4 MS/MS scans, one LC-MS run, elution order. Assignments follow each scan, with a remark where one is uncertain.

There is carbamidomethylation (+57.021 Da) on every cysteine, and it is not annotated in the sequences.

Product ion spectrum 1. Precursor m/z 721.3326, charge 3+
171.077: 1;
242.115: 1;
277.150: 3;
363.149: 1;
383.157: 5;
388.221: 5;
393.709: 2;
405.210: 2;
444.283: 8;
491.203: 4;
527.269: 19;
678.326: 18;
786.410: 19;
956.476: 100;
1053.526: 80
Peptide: unknown

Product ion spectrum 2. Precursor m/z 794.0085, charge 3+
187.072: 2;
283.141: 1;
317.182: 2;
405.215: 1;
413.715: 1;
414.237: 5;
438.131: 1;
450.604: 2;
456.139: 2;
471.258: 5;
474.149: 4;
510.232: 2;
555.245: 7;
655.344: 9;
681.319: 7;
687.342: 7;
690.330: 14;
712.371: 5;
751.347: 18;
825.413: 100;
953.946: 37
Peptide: GDDGEPGQTGSP[+15.9949]GPTGEP[+15.9949]GPSGPP[+15.9949]GK, probability 35%; else something else, probability 65%
Labelled peaks:
* 317.18 = y3
* 414.24 = y4
* 471.26 = y5
* 655.34 = y7
* 712.37 = y8
* 825.41 = y9
* 690.33 = y15^2
* 953.95 = y21^2
* 474.15 = b5
* 681.32 = y15-H2O^2
* 456.14 = b5-H2O
* 187.07 = int. GE
* 283.14 = int. PGQ
* 555.25 = int. P[+15.9949]GPTGE

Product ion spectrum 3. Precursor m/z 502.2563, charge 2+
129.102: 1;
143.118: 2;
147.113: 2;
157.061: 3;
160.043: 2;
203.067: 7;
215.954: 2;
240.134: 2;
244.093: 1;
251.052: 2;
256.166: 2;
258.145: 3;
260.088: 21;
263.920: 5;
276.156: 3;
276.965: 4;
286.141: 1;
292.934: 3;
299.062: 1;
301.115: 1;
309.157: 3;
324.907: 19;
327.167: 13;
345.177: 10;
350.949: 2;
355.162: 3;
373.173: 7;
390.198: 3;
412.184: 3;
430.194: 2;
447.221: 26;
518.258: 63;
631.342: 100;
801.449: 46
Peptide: SDGLLAGNEK, probability 99%
Bond coverage: 8 of 9; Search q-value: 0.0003; Species: Homo sapiens; Order not fixed by the main ion series: S1-D2
Labelled peaks:
* 147.11 = y1
* 276.16 = y2
* 390.20 = y3
* 447.22 = y4
* 518.26 = y5
* 631.34 = y6
* 801.45 = y8
* 203.07 = b2
* 260.09 = b3
* 373.17 = b4
* 129.10 = y1-H2O
* 258.15 = y2-H2O
* 430.19 = y4-NH3
* 355.16 = b4-H2O
* 345.18 = a4
* 244.09 = int. NE
* 286.14 = int. DGL
* 301.12 = int. GNE

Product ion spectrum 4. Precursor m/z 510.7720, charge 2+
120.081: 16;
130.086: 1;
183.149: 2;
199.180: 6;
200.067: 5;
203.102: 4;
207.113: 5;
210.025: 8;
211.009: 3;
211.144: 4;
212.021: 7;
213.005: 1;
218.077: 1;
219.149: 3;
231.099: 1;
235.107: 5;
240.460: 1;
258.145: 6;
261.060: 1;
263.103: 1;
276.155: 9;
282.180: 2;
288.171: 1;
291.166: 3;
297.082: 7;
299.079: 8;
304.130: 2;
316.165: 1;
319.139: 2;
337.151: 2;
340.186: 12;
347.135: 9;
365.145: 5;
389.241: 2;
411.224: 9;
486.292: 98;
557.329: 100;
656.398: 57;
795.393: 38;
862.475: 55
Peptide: [+43.0058]-SSFVAPLEK, probability 90%
Bond coverage: 6 of 8; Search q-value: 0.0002; Species: Homo sapiens; Order not fixed by the main ion series: S1-S2, E8-K9
Labelled peaks:
* 276.16 = y2
* 389.24 = y3
* 486.29 = y4
* 557.33 = y5
* 656.40 = y6
* 218.08 = b2
* 365.15 = b3
* 130.09 = y1-NH3
* 258.15 = y2-H2O
* 200.07 = b2-H2O
* 347.14 = b3-H2O
* 337.15 = a3
* 183.15 = int. PL-CO
* 207.11 = int. SF-CO
* 211.14 = int. PL
* 235.11 = int. SF
* 282.18 = int. APL
* 340.19 = int. PLE
* 411.22 = int. APLE
* 120.08 = imm F

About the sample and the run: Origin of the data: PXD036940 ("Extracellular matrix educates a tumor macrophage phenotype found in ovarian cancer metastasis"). Species sampled: Homo sapiens. The study asks whether the tumor extracellular matrix directly educates tumor-associated macrophage phenotypes in ovarian cancer omental metastasis. Patient metastatic tissues were decellularized, and their ECM composition was profiled by ECM-focused proteomics; these profiles were grouped into ECM composition groups and related to disease score and immune cell counts. Monocytes were then cultured on the decellularized tissues. Experimental condition: clinical group: ovarian cancer metastasis; extract: ECM enrichment, urea solubilization, trypsin digest. Digestion was done with trypsin. Acquisition instrument: Q Exactive.